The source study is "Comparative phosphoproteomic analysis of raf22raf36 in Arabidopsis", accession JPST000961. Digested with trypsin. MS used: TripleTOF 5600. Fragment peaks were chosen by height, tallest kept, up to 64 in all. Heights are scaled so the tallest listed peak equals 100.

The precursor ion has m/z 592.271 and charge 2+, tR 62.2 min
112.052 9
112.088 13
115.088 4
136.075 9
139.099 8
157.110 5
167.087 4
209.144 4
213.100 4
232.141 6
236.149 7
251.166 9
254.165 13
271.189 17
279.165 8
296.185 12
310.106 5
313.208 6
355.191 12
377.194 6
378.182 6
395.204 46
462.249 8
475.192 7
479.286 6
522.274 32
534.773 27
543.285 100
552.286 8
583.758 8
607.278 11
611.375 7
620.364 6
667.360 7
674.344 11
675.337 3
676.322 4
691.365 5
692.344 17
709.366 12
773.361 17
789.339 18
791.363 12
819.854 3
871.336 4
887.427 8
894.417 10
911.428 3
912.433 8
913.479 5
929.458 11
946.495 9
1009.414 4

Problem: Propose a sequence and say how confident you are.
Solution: RRPS(ph)PDYGR (high)

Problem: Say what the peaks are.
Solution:
543.285	precursor-H3PO4 2+
395.204	y(3)
789.339	b(6)
773.361	y(7)-H3PO4
112.088	immonium R-NH3
296.185	b(2)-NH3
607.278	y(5)
929.458	y(8)-H3PO4
136.075	immonium Y
583.758	precursor-NH3 2+
479.286	b(4)-H3PO4
232.141	y(2)
313.208	b(2)
377.194	y(3)-H2O
378.182	y(3)-NH3
691.365	b(6)-H3PO4
871.336	y(7)
1009.414	b(8)

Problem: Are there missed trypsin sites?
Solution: Missed cleavage count: 1; located after R1.